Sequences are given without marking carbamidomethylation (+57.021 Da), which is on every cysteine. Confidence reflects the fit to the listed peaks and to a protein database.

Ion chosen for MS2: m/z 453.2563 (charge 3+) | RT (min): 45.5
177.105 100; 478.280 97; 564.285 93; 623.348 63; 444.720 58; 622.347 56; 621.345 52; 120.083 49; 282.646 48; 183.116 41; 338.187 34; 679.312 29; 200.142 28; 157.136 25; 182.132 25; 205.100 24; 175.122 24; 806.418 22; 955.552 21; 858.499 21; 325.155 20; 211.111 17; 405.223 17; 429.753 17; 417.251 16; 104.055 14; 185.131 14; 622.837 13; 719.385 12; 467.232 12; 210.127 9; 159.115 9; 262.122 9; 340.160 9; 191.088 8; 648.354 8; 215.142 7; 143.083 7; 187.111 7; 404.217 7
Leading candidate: IASMPPLKDVMR
Assignment confidence: 0.99
PTMs: none; Elemental formula: C59H104N16O16S2; Mass error: +15.7 ppm; Bond coverage: 6 of 11; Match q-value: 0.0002; Observed mass: 1356.747 Da
Peaks accounted for:
104.055,M immonium
157.136,a2
175.122,y1
185.131,b2
429.753,y7++
478.280,y8++
622.837,y11++
648.354,y5
858.499,y7
955.552,y8

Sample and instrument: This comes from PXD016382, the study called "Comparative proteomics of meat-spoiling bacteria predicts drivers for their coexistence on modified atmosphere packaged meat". Sample details: material: bacterial cells; medium: meat simulation medium; time: exponential growth phase. Digestion was done with trypsin. The measurements used Q Exactive HF-X as the mass spectrometer and HCD for fragmentation.